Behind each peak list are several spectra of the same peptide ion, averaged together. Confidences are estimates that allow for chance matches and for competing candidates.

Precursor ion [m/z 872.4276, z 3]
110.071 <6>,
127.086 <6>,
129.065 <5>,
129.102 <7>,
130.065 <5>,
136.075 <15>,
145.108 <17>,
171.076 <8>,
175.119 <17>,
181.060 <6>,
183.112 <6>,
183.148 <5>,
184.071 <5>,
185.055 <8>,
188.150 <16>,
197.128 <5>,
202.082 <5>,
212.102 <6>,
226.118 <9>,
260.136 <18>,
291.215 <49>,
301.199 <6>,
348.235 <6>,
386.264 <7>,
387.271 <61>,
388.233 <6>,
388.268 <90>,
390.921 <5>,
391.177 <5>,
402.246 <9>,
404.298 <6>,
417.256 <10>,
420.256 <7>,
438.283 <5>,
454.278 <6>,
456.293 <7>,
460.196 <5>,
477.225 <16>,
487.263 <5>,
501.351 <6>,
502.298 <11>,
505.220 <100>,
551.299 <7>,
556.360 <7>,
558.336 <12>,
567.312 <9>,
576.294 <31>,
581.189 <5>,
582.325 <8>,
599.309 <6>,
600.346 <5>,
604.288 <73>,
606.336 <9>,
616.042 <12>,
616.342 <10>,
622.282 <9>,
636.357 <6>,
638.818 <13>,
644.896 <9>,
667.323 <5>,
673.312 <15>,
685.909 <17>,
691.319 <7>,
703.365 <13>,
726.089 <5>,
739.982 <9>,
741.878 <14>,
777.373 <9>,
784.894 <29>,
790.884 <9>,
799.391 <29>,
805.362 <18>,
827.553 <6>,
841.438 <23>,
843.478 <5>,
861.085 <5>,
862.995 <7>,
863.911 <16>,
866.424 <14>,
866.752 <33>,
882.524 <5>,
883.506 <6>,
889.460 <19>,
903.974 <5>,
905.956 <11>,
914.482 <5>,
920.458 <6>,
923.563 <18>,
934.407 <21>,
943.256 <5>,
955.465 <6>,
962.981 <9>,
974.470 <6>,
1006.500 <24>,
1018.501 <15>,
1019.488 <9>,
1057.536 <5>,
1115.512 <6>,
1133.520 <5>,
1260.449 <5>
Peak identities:
y(1) +R	175.119
y(3) +VI	387.271
y(4) +D	502.298
y(5) +N	616.342
y(7) +IC(cam)	889.460
y(8) +E	1018.501
y(9) +D	1133.520
y(10)++ +K(itraq4)	703.365
y(11)++ +Y	784.894
y(12)++ +I	841.438
y(13)++ +E	905.956
y(14)++ +N	962.981
y(15)++ +S	1006.500
b(1) +(itraq4)-D	260.136
b(2) +M	391.177
b(3) +N	505.220
b(4) +V	604.288
b(5) +S	691.319
b(6) +N	805.362
b(7) +E	934.407
b(10)++ +IYK(itraq4)	741.878
b(11)++ +D	799.391
b(12)++ +E	863.911
b(13)++ +I	920.458
y(5)-NH3	599.309
y(9)-H2O	1115.512
b(5)-H2O	673.312
b(11)-NH3++	790.884
a(3)	477.225
a(4)	576.294
a(6)	777.373
prec-H2O+++	866.424
prec-NH3+++	866.752
internal SN-H2O	184.071
internal SN	202.082
internal K(itraq4)D	388.233
internal YK(itraq4)D	551.299
imm(Y)	136.075
whole tag	145.108
y(8) isotope	1019.488
Leading candidate: (itraq4)-DMNVSNEIYK(itraq4)DEIC(cam)NDVIR
Confidence: 99%
Modifications: an iTRAQ 4-plex tag on the N-terminus, an iTRAQ 4-plex tag on K10 and carbamidomethylation on C14
Elemental formula: C104[13C]6H179N29[15N]2O38S2
Theoretical neutral mass: 2614.2611 Da
Share of listed intensity explained: 58%
Residues whose order the peaks leave open: V17-I18

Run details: The biological material was derived from Plasmodium falciparum. Fragmentation technique: HCD.